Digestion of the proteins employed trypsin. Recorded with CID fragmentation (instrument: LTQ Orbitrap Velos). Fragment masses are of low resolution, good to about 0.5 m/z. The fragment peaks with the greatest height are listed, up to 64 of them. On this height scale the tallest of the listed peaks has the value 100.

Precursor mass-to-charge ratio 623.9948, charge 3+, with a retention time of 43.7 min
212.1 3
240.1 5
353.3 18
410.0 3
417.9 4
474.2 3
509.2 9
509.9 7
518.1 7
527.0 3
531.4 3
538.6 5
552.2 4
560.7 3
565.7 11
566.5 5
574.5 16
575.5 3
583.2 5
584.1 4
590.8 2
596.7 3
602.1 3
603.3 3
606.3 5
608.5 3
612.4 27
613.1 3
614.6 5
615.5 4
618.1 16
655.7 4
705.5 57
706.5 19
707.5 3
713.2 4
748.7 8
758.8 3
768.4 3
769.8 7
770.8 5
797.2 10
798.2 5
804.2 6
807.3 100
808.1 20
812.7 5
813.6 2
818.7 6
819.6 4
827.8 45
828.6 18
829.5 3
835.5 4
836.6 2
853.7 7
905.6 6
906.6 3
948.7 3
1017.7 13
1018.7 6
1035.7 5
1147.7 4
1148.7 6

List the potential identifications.
QEPPRDEISIPYQGIK
Conf.: 0.99

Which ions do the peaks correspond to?
ion	m/z
y14++	807.3
y6	705.5
y6 isotope	706.5
y6++ or b6-H2O++	353.3
parent-H2O+++	618.1
y10++ or b10-H2O++	574.5
y10-H2O++ or y10-NH3++	565.7
b14-H2O++	797.2
y9++	509.9
y7	818.7
y8	905.6
y7 isotope	819.6
b9++	527.0
y8 isotope	906.6

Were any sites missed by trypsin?
1 found, after R5.

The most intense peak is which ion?
The ion at m/z 807.3 is y14++, corresponding to the last 14 residues (PPRDEISIPYQGIK), charge 2+.

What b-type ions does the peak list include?
b9.

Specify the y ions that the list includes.
y6, y7, y8, y9 and y14.